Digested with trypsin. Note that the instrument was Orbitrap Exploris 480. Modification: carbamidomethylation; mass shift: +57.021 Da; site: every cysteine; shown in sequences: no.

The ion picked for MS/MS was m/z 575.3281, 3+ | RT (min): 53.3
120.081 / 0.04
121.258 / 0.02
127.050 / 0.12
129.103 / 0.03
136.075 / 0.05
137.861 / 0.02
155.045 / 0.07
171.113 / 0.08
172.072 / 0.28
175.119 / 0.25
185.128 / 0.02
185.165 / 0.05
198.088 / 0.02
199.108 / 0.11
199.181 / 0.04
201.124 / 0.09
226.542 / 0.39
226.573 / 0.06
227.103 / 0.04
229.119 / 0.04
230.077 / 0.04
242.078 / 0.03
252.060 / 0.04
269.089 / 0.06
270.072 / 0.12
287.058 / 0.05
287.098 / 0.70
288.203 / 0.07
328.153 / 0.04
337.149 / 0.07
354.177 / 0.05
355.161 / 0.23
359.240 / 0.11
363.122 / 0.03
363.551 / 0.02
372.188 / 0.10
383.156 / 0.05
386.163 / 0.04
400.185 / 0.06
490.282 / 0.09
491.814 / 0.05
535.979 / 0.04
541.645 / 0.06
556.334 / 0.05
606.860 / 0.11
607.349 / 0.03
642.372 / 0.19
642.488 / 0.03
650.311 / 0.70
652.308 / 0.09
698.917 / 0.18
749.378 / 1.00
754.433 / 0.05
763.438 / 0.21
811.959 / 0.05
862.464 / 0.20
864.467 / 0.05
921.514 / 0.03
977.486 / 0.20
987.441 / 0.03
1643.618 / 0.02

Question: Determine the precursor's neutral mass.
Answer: By the relation M = (m/z − 1.00728) × 3, M is 1722.962 Da.

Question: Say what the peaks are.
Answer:
* 175.119 = y1 +R
* 491.814 = y8 2+
* 556.334 = y9 2+ +E
* 606.860 = y10 2+ +T
* 642.372 = y11 2+ +A
* 698.917 = y12 2+ +L
* 763.438 = y13 2+ +E
* 811.959 = y14 2+ +P
* 541.645 = y14 3+
* 199.108 = b2 +TP
* 328.153 = b3 +E
* 754.433 = y13-H2O 2+
* 171.113 = a2

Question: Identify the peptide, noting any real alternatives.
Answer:
1) TPELATEVTLQPIRR [confident]
Probable second peptide in the scan: GNDIVCMAIR, charge 2, m/z 574.78; its peaks: b2 172.072, b3 287.098, y2 288.203, y3 359.240, b4 400.185, y4 490.282, y5 650.311, y6 749.378, y7 862.464, y8 977.486